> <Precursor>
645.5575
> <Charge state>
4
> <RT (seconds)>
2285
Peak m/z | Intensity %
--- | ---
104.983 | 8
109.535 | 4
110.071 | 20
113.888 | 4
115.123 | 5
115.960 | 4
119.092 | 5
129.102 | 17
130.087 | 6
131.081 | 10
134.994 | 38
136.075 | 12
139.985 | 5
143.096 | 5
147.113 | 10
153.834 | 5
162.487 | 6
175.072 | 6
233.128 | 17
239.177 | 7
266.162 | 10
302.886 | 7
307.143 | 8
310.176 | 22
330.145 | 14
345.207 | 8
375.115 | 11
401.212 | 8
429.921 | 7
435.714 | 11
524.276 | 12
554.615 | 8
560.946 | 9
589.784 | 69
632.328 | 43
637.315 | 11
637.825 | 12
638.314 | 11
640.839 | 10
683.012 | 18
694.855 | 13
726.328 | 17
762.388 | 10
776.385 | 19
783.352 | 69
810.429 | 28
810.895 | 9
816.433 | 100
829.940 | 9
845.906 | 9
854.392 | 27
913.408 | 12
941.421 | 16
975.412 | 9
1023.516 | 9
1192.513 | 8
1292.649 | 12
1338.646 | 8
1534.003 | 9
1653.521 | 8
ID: HKIDFVAHDDIPYSSAGSDDVYK
Probability: 0.99
Elemental formula: C115H167N29O39; Theoretical neutral mass: 2578.1976 Da; Mass error: +1.3 ppm; Intensity explained: 41%; Backbone bonds with an ion: 11 of 22; Source protein: Choline-phosphate cytidylyltransferase B (PCYT1B, Q9Y5K3); Neutral mass: 2578.201 Da
Fragment ions: 147.113 = y1; 310.176 = y2; 524.276 = y4; 726.328 = y6; 783.352 = y7; 854.392 = y8; 941.421 = y9; 266.162 = b2; 589.784 = b10^2; 694.855 = b12^2; 776.385 = b13^2; 129.102 = y1-H2O; 130.087 = y1-NH3; 637.315 = b11-H2O^2; 810.895 = b14-H2O^2; 375.115 = internal-GSDD; 110.071 = imm(H); 136.075 = imm(Y)

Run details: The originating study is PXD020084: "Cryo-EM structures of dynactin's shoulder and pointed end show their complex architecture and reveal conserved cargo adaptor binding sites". The sample is from Homo sapiens. Experimental condition: run type: fraction series; material: purified dynactin complex from brain; treatment: BS3 crosslinking; dose: 1.5 mM BS3; time: 2 hours crosslinking at 4 °C; extract: strong cation exchange crosslink enrichment; fraction: SCX fractions 24-27. Digestion: trypsin. Instrument = Orbitrap Fusion Lumos.